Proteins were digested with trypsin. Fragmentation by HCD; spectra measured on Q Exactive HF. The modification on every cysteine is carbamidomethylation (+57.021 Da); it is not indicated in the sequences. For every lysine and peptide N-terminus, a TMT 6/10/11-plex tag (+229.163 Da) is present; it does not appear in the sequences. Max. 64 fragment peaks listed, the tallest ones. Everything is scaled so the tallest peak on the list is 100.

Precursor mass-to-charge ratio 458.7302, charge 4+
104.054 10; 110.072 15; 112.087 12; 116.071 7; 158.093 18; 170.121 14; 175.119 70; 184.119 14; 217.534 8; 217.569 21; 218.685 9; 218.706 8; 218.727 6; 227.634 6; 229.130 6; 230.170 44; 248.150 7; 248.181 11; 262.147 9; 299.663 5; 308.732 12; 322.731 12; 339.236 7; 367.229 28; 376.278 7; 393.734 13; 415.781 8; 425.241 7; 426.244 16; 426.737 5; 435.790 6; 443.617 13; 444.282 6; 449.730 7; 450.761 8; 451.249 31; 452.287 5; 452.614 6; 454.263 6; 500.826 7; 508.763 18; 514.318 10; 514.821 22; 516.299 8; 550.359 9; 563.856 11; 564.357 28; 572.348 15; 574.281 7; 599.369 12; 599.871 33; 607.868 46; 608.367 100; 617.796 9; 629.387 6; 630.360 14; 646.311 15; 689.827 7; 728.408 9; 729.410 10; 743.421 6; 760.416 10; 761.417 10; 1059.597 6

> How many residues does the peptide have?
It has 15 residues.

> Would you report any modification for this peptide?
No modification to report.

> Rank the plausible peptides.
{"HSSGSMDDRPSISAR": 0.99}

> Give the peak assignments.
104.054: imm(M), 110.072: imm(H), 112.087: imm(R-NH3), 158.093: y1-NH3+, 175.119: y1+, 184.119: b1++, 227.634: b2++, 229.130: y2-NH3+, 230.170: cleaved tag, 262.147: b3-H2O++, 299.663: b4++, 339.236: a1+, 367.229: b1+, 393.734: y7++, 451.249: y8++, 454.263: b2+, 508.763: y9++, 574.281: y10++, 617.796: y11++, 630.360: y6+, 646.311: y12++, 689.827: y13++

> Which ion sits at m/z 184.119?
mz=184.119; ion=b1++; description=the first residue (H), charge 2+

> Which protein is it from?
Small G protein signaling modulator 1 (Sgsm1, A0A8I6A6E1), residues 228 to 242; it is shared, with other genes numbering 1.